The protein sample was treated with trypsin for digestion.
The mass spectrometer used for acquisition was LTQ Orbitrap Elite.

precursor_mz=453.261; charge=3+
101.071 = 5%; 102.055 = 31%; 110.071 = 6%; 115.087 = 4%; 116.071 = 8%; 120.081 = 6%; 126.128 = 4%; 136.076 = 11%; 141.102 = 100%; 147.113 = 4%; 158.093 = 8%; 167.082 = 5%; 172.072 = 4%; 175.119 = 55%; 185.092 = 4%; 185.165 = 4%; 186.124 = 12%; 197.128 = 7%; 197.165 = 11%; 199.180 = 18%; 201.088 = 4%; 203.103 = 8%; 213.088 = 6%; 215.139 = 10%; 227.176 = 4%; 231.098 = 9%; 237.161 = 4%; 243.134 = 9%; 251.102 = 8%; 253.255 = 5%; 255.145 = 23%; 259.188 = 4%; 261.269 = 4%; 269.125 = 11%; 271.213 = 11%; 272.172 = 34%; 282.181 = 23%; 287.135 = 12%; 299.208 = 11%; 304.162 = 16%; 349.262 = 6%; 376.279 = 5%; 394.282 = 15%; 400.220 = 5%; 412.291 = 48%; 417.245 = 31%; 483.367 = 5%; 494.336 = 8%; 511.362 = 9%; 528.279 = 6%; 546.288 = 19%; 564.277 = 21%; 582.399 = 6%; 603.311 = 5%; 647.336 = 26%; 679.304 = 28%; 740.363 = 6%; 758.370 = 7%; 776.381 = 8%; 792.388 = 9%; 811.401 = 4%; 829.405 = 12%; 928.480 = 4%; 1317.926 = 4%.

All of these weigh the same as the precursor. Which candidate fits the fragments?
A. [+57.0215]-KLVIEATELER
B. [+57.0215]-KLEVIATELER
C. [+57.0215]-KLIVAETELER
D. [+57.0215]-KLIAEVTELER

Answer: C
Matches (b and y ions) = 8 for A, 7 for B, 11 for C and 8 for D.

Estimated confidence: probable, 85%
Lower-ranked matches: K[+57.0215]LIVAETELER [unlikely, 5%]
Annotated peaks (best match): 102.055 = E immonium, 141.102 = b2-H2O 2+, 158.093 = y1-NH3, 175.119 = y1, 186.124 = b1, 199.180 = internal-LI-CO, 201.088 = internal-AE, 203.103 = internal-ET-CO, 213.088 = internal-ET-H2O, 215.139 = internal-EL-CO, 227.176 = internal-LI, 231.098 = internal-ET, 243.134 = internal-EL, 271.213 = a2, 282.181 = b2-NH3, 287.135 = y2-NH3, 299.208 = b2, 304.162 = y2, 394.282 = b3-H2O, 400.220 = y3-NH3, 412.291 = b3, 417.245 = y3, 483.367 = a4, 494.336 = b4-NH3, 511.362 = b4, 528.279 = y4-H2O, 546.288 = y4, 582.399 = b5, 647.336 = y5, 758.370 = y6-H2O, 776.381 = y6, 829.405 = y7-H2O, 928.480 = y8-H2O